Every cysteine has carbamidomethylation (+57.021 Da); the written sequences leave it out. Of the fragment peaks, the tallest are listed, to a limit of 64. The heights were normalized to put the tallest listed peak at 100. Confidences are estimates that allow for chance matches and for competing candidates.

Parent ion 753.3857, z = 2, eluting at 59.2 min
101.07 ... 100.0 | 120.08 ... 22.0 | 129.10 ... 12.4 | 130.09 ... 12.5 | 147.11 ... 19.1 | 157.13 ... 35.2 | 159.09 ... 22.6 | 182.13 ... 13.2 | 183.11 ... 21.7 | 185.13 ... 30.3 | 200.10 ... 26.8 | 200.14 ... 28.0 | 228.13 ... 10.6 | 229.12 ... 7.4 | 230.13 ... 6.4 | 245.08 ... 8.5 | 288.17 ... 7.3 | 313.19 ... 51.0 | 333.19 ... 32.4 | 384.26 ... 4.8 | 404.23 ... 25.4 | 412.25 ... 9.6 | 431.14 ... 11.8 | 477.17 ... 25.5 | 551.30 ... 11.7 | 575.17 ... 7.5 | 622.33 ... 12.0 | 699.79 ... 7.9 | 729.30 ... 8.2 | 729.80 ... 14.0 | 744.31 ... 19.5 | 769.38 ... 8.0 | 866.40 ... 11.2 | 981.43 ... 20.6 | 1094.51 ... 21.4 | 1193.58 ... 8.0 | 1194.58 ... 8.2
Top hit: LAQVLDDEAFAWK
Match confidence: 99%
Theoretical neutral mass: 1504.7562 Da
Error: +0.4 ppm
Intensity explained: 80%
Cleavages seen: 10 of 12
Protein: Carbohydrate sulfotransferase 15 (Chst15, Q91XQ5)
Location: 547-559
Measured neutral mass: 1504.757 Da
Order not shown by the fragments: L1-A2, D7-E8
Peak identities:
101.07 ... 100.0 "immonium Q" | 120.08 ... 22.0 "immonium F" | 129.10 ... 12.4 "y1-18" | 130.09 ... 12.5 "y1-17" | 147.11 ... 19.1 "y1" | 157.13 ... 35.2 "a2" | 159.09 ... 22.6 "immonium W" | 182.13 ... 13.2 "n/a" | 183.11 ... 21.7 "n/a" | 185.13 ... 30.3 "b2" | 200.10 ... 26.8 "internal AQ" | 200.14 ... 28.0 "internal QV-28" | 228.13 ... 10.6 "internal QV" | 229.12 ... 7.4 "internal LD" | 230.13 ... 6.4 "n/a" | 245.08 ... 8.5 "internal DE" | 288.17 ... 7.3 "n/a" | 313.19 ... 51.0 "b3" | 333.19 ... 32.4 "y2" | 384.26 ... 4.8 "a4" | 404.23 ... 25.4 "y3" | 412.25 ... 9.6 "b4" | 431.14 ... 11.8 "internal DDEA" | 477.17 ... 25.5 "n/a" | 551.30 ... 11.7 "y4" | 575.17 ... 7.5 "n/a" | 622.33 ... 12.0 "y5" | 699.79 ... 7.9 "n/a" | 729.30 ... 8.2 "n/a" | 729.80 ... 14.0 "n/a" | 744.31 ... 19.5 "n/a" | 769.38 ... 8.0 "n/a" | 866.40 ... 11.2 "y7" | 981.43 ... 20.6 "y8" | 1094.51 ... 21.4 "y9" | 1193.58 ... 8.0 "y10" | 1194.58 ... 8.2 "y10 13C"

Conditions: Sampled organism(s): Mus musculus. Experimental condition: strain: CD1; material: plasma; extract: heparin-bound fraction; health: normal pancreas. Proteolytic enzyme: trypsin. The mass spectrometer was Q Exactive.